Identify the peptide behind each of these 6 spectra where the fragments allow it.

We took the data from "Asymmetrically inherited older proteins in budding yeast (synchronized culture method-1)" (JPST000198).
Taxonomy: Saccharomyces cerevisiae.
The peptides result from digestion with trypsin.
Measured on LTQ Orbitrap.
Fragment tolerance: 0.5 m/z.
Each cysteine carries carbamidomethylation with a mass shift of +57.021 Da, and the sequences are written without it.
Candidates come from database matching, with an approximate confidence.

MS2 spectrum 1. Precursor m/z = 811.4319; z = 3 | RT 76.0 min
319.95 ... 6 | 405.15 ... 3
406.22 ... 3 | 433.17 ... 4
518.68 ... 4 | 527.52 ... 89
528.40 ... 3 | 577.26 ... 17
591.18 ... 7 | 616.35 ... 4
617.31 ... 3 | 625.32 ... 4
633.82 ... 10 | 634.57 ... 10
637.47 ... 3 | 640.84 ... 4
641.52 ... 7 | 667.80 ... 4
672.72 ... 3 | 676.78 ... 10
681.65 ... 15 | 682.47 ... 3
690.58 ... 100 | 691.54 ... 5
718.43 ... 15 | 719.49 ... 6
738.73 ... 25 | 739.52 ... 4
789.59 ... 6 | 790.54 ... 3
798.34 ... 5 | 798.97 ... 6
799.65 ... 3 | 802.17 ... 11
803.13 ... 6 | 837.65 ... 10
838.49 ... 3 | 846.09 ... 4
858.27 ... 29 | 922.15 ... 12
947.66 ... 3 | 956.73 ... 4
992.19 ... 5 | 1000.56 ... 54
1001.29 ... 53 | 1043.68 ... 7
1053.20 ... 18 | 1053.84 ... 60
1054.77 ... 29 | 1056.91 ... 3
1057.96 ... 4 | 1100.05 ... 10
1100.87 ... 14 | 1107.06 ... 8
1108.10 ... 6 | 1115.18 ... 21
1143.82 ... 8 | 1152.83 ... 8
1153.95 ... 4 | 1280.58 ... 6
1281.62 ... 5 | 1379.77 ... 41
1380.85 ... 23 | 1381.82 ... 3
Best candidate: QLLWNGELNVLVSIDPSFLM[+15.9949]K
Assignment confidence: very likely, 85%
Calculated monoisotopic mass: 2431.2821 Da
Labelled peaks:
m/z 690.58: b12^2
m/z 527.52: y9^2
m/z 1053.84: y9
m/z 1379.77: b12
m/z 1054.77: y9 M+1
m/z 738.73: y6
m/z 1380.85: b12 M+1
m/z 577.26: y10^2
m/z 681.65: b12-18^2
m/z 633.82: y11^2
m/z 641.52: y5
m/z 637.47: b5-18

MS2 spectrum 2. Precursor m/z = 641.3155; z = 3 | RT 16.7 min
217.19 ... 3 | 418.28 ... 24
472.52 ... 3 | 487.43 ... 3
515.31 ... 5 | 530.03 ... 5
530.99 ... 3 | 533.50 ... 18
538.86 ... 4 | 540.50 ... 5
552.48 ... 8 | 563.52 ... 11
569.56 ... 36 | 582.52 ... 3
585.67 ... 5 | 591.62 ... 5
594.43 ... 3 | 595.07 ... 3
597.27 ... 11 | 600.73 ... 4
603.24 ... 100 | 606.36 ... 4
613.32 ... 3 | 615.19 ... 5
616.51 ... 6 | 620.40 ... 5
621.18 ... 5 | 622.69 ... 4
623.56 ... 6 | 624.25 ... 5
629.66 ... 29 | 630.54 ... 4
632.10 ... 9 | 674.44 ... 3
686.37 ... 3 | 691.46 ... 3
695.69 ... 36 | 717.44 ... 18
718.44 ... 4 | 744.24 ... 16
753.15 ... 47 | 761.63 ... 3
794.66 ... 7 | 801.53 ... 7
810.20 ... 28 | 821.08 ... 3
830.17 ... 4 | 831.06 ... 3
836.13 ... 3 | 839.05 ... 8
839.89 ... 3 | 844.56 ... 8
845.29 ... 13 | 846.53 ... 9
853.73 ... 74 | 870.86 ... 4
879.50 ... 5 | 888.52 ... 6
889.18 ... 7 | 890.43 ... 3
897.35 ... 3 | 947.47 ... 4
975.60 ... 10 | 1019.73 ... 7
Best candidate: DTSNDSAKKEEALDTAVK
Assignment confidence: near certain, 99%
Calculated monoisotopic mass: 1920.9276 Da
Labelled peaks:
m/z 853.73: y16^2
m/z 753.15: y14^2 or b14^2
m/z 569.56: y16^3
m/z 695.69: y13^2 or b13^2
m/z 810.20: y15^2
m/z 418.28: y4 or b4
m/z 717.44: y7
m/z 533.50: y5
m/z 597.27: y17-18^3
m/z 975.60: y9
m/z 552.48: y10^2
m/z 839.05: b16^2
m/z 844.56: y16-18^2
m/z 888.52: b17^2
m/z 616.51: y11^2
m/z 620.40: b6
m/z 947.47: b9
m/z 538.86: b10^2
m/z 718.44: y7 M+1
m/z 217.19: b2
m/z 691.46: b7

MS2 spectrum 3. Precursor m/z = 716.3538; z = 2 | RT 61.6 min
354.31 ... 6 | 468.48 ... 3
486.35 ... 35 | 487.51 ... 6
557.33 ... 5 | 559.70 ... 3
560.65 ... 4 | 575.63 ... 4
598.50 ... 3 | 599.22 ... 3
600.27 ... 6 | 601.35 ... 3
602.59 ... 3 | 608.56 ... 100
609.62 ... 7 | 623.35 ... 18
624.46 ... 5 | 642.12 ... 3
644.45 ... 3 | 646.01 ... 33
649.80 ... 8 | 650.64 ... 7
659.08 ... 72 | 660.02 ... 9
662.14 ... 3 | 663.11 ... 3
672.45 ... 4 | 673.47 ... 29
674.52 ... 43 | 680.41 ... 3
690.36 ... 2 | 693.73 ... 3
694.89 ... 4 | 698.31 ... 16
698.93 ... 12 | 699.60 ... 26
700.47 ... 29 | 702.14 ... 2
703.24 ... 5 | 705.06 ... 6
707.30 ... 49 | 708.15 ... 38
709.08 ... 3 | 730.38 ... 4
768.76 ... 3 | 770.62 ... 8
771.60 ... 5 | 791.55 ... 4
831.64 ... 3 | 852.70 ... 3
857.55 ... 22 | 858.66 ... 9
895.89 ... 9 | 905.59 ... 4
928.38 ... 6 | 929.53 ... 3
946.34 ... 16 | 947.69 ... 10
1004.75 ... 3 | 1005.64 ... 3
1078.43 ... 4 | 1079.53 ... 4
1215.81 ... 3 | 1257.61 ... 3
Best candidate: DTPNFSFHPTIR
Assignment confidence: near certain, 99%
Calculated monoisotopic mass: 1430.6943 Da
Labelled peaks:
m/z 608.56: y10^2
m/z 659.08: y11^2
m/z 707.30: p-18^2
m/z 486.35: y4
m/z 857.55: y7
m/z 623.35: y5
m/z 946.34: b8
m/z 858.66: y7 M+1
m/z 770.62: y6
m/z 928.38: b8-18
m/z 487.51: y4 M+1
m/z 624.46: y5 M+1
m/z 771.60: y6 M+1
m/z 557.33: b5-18
m/z 644.45: b6-18
m/z 1257.61: b11
m/z 1215.81: y10

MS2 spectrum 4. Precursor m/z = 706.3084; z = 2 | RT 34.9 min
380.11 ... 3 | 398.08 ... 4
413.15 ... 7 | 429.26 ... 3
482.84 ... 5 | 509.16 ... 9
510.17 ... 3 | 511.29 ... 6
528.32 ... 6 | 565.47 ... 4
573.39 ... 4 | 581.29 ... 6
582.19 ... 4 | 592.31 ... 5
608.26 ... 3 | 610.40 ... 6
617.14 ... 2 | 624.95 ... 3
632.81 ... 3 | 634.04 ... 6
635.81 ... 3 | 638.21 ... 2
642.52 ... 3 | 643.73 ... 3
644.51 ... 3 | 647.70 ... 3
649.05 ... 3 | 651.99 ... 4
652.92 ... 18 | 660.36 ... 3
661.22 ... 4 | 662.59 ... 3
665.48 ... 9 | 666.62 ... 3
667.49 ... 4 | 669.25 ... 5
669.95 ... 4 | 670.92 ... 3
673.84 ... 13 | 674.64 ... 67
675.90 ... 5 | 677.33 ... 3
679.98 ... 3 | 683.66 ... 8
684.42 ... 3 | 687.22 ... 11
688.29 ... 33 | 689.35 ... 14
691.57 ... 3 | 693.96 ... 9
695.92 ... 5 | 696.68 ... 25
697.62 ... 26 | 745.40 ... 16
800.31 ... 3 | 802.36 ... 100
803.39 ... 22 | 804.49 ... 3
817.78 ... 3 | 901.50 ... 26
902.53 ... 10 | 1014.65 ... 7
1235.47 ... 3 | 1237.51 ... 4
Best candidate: YSM[+15.9949]LVGGCDTHR
Assignment confidence: near certain, 99%
Calculated monoisotopic mass: 1410.6020 Da
Labelled peaks:
m/z 802.36: y7
m/z 688.29: y5
m/z 697.62: p-18^2
m/z 901.50: y8
m/z 803.39: y7 M+1
m/z 745.40: y6
m/z 689.35: y5 M+1
m/z 902.53: y8 M+1
m/z 1014.65: y9
m/z 610.40: b5
m/z 528.32: y4
m/z 581.29: y10^2
m/z 592.31: b5-18
m/z 667.49: b6
m/z 1237.51: b11
m/z 380.11: b3-18

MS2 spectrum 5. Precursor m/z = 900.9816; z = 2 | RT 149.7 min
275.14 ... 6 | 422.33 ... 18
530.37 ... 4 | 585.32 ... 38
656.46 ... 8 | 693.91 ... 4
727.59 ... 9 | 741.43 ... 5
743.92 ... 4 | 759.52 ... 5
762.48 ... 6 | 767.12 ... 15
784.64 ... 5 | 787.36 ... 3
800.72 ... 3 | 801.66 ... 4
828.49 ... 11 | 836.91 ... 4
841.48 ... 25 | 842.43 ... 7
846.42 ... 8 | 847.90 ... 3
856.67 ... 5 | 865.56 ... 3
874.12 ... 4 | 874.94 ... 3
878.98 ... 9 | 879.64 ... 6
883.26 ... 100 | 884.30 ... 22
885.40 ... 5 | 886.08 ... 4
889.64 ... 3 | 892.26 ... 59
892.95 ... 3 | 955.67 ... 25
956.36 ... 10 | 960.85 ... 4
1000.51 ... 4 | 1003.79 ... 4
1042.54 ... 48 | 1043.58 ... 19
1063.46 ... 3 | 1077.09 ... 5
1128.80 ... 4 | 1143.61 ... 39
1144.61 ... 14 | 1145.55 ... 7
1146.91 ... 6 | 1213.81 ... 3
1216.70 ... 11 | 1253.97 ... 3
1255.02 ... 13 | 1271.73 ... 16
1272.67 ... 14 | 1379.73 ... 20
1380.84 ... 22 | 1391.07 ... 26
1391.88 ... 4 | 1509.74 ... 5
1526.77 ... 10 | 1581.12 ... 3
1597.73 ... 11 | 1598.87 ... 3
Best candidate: no peptide assigned

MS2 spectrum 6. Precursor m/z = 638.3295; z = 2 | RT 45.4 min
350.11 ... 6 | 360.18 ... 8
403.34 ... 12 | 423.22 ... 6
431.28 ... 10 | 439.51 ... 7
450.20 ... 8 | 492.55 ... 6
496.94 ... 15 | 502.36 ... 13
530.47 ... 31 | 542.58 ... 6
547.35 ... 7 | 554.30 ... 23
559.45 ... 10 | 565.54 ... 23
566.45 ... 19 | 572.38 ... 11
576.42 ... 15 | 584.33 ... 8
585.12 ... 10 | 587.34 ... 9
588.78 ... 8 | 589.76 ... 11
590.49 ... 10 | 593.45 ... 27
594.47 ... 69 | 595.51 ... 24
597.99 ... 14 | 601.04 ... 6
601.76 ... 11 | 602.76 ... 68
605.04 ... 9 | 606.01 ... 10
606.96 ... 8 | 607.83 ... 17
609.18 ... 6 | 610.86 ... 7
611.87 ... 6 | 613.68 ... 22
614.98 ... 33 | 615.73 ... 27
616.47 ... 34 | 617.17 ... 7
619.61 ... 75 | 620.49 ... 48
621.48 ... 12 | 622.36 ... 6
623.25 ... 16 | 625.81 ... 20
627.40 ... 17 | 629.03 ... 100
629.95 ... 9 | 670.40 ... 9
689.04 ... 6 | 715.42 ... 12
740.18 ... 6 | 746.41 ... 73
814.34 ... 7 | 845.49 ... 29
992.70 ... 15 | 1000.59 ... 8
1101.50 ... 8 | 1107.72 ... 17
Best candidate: APDFVIGHYTR
Assignment confidence: near certain, 99%
Calculated monoisotopic mass: 1274.6408 Da
Labelled peaks:
m/z 629.03: p-18^2
m/z 746.41: y6
m/z 602.76: y10^2
m/z 530.47: b5
m/z 845.49: y7
m/z 1107.72: y9
m/z 496.94: y8^2
m/z 992.70: y8
m/z 576.42: y4
m/z 403.34: a4
m/z 431.28: b4
m/z 559.45: y4-17
m/z 1000.59: b9
m/z 1101.50: b10
m/z 439.51: y3